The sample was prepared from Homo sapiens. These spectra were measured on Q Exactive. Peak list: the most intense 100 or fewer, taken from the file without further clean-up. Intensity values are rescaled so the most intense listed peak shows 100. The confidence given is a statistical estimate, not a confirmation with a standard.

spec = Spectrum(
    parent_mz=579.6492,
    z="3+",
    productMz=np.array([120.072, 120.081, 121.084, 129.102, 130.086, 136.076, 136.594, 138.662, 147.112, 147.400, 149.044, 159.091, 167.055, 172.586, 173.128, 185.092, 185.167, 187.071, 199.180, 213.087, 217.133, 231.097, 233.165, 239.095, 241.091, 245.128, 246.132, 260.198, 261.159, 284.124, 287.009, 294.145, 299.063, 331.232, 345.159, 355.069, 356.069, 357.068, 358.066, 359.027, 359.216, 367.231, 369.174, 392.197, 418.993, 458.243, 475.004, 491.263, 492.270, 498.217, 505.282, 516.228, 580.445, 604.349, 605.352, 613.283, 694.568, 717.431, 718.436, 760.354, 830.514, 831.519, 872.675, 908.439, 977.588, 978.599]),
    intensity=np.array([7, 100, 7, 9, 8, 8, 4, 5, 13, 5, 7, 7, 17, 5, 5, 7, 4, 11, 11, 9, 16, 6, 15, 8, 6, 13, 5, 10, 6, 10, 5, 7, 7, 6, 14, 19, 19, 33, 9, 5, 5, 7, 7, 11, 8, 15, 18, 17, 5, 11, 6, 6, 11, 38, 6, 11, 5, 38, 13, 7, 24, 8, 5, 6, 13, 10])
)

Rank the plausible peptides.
{"ETVGEPFFLLLC[+57.0215]AIK": "high"}

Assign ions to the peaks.
120.081 = imm F, 717.431 = y6, 604.349 = y5, 830.514 = y7, 491.263 = y4, 217.133 = internal-PF-CO, 458.243 = internal-LLC[+57.0215]A, 233.165 = internal-FL-CO, 345.159 = internal-LC[+57.0215]A, 245.128 = internal-PF, 147.112 = y1, 718.436 = y6 13C, 977.588 = y8, 187.071 = internal-GE, 392.197 = internal-PFF, 613.283 = b6, 498.217 = b5-H2O, 284.124 = internal-GEP, 260.198 = y2, 978.599 = y8 13C, 213.087 = b2-H2O, 129.102 = y1-H2O, 831.519 = y7 13C, 130.086 = y1-NH3, 760.354 = b7, 121.084 = imm F 13C, 369.174 = b4-H2O, 505.282 = internal-PFFL, 231.097 = b2, 516.228 = b5, 261.159 = internal-FL, 605.352 = y5 13C, 331.232 = y3, 246.132 = internal-PF 13C, 359.216 = y6 2+, 492.270 = y4 13C

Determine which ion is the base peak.
The peak at m/z 120.081 is imm F: the immonium ion of phenylalanine.

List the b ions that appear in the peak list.
b2, b5, b6 and b7.

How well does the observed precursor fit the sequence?
Error in ppm: +2.2 (calculated m/z 579.6479).